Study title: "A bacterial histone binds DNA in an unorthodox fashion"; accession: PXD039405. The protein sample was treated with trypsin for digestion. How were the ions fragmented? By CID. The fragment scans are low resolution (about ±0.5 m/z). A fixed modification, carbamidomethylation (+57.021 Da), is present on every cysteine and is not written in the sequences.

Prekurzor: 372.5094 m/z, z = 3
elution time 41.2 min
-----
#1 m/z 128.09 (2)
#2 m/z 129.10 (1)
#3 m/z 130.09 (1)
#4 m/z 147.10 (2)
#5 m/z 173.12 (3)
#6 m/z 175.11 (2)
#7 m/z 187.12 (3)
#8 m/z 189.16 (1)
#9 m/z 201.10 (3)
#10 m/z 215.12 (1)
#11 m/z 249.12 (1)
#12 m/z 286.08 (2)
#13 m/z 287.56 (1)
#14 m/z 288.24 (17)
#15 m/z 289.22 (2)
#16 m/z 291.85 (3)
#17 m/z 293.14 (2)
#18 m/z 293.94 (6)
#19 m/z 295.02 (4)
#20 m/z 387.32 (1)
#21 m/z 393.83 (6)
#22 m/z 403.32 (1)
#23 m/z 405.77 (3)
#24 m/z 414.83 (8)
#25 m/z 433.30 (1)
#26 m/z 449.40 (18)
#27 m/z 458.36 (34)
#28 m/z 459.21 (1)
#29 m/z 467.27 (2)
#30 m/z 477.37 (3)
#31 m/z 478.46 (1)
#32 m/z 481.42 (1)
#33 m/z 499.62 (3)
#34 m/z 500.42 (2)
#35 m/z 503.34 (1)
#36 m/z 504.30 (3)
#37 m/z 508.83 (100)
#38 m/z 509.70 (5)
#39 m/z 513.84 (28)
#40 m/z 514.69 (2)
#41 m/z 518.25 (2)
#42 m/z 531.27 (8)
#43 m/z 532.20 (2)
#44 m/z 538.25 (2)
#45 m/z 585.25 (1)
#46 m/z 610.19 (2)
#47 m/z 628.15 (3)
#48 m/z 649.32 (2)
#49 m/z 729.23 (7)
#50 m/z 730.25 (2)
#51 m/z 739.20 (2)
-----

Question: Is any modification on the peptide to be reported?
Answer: Modifications to report: none.

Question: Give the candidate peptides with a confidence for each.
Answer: VTEHMDDIR
Probability correct: 0.99
Also possible: nothing close

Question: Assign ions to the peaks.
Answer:
y_8++: 508.83
y_7++: 458.36
y_2+: 288.24
b_7++: 414.83
y_6++: 393.83
b_2+: 201.10
a_2+: 173.12